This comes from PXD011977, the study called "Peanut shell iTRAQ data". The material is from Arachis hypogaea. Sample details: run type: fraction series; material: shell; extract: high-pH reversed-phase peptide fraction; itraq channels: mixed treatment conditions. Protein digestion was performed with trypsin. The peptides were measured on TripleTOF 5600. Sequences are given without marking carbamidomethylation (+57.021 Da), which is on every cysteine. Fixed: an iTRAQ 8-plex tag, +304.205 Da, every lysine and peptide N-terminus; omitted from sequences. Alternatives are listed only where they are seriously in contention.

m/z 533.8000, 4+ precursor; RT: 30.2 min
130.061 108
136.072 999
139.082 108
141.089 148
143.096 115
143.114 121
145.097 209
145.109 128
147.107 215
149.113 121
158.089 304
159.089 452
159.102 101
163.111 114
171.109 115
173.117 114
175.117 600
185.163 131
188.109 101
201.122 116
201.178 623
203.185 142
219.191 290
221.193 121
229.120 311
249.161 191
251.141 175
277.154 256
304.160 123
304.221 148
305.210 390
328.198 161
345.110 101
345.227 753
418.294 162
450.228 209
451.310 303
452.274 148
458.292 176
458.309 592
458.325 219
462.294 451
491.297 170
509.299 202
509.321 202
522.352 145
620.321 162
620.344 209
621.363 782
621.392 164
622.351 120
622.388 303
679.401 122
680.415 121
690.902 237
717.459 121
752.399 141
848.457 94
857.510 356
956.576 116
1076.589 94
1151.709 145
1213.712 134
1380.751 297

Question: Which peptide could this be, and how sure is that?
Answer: {"WKLDNDMYLVAR": "confident, 99%"}

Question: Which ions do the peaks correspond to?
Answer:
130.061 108 n/a
136.072 999 n/a
139.082 108 n/a
141.089 148 n/a
143.096 115 n/a
143.114 121 n/a
145.097 209 n/a
145.109 128 n/a
147.107 215 n/a
149.113 121 n/a
158.089 304 y1-NH3
159.089 452 W immonium
159.102 101 n/a
163.111 114 n/a
171.109 115 n/a
173.117 114 y3(2+)
175.117 600 y1
185.163 131 n/a
188.109 101 n/a
201.122 116 n/a
201.178 623 n/a
203.185 142 n/a
219.191 290 n/a
221.193 121 n/a
229.120 311 n/a
249.161 191 n/a
251.141 175 n/a
277.154 256 n/a
304.160 123 n/a
304.221 148 n/a
305.210 390 whole tag
328.198 161 y3-NH3
345.110 101 n/a
345.227 753 y3
418.294 162 n/a
450.228 209 n/a
451.310 303 n/a
452.274 148 n/a
458.292 176 n/a
458.309 592 y4
458.325 219 n/a
462.294 451 b2(2+)
491.297 170 b1
509.299 202 n/a
509.321 202 n/a
522.352 145 n/a
620.321 162 n/a
620.344 209 n/a
621.363 782 y5
621.392 164 n/a
622.351 120 n/a
622.388 303 n/a
679.401 122 n/a
680.415 121 n/a
690.902 237 b6(2+)
717.459 121 n/a
752.399 141 y6
848.457 94 n/a
857.510 356 n/a
956.576 116 n/a
1076.589 94 n/a
1151.709 145 b4
1213.712 134 n/a
1380.751 297 b6

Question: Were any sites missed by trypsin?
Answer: Missed cleavages: 1; C-terminal to K2.